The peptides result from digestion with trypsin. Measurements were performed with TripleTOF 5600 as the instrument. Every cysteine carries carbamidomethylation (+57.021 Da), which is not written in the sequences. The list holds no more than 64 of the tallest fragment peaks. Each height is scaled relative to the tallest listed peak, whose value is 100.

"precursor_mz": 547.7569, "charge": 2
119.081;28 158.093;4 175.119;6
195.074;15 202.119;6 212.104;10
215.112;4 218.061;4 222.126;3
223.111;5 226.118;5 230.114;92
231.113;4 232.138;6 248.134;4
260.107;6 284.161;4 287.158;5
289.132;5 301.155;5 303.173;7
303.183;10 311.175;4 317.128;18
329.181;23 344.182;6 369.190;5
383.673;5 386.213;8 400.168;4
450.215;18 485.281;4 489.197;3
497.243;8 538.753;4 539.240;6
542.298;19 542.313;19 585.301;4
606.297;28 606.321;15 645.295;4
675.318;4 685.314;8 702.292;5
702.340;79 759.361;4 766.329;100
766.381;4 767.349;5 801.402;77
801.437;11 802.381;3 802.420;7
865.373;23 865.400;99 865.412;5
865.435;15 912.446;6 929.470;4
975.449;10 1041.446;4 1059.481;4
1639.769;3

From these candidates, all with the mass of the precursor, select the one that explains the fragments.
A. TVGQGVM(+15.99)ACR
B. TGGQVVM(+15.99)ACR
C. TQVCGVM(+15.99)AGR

Final answer: C, TQVCGVM(+15.99)AGR.

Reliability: very strong, 99%
Explained peaks:
158.093 y1-NH3
175.119 y1
202.119 a2
212.104 b2-H2O
215.112 y2-NH3
230.114 b2
232.138 y2
260.107 internal VC
303.173 y3
311.175 b3-H2O
317.128 internal VCG
329.181 b3
383.673 y7^2
386.213 y4-CH4SO
450.215 y4
485.281 y5-CH4SO
497.243 y9^2
538.753 prec-H2O^2
539.240 prec-NH3^2
606.297 y6
645.295 b6
766.329 y7
801.402 y8-CH4SO
865.400 y8